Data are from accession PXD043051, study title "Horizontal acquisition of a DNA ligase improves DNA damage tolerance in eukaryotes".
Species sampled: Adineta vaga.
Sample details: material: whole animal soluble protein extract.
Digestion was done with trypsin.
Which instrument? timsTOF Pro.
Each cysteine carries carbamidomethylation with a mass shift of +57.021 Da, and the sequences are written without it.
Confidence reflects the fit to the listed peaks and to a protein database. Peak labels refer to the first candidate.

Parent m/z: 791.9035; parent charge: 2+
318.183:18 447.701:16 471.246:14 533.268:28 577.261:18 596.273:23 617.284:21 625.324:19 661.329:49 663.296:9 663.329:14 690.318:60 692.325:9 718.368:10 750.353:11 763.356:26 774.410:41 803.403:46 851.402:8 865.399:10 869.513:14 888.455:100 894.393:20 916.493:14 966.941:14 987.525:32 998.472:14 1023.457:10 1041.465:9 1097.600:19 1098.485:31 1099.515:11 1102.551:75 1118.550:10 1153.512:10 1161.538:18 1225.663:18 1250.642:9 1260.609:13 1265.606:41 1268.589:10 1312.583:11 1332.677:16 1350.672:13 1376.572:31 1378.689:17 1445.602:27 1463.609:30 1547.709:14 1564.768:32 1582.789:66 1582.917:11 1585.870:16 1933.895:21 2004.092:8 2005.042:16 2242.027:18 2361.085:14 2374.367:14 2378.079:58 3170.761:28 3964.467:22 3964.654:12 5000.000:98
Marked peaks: {"533.268": "y4", "661.329": "y5 +Q", "774.410": "y6 +L", "888.455": "y7 +N", "987.525": "y8 +V", "1102.551": "y9 +D", "1265.606": "y10 +Y", "1378.689": "y11 +L", "718.368": "y12^2 +G", "318.183": "b3 +FGL", "596.273": "b5 +YD", "1582.789": "precursor"}
Suggested sequence: FGLYDVNLQTQER, probability 99%
Formula: C70H107N19O23; Theoretical neutral mass: 1581.7787 Da; Mass error: +8.7 ppm; Bonds covered: 9 of 12; Measured neutral mass: 1581.792 Da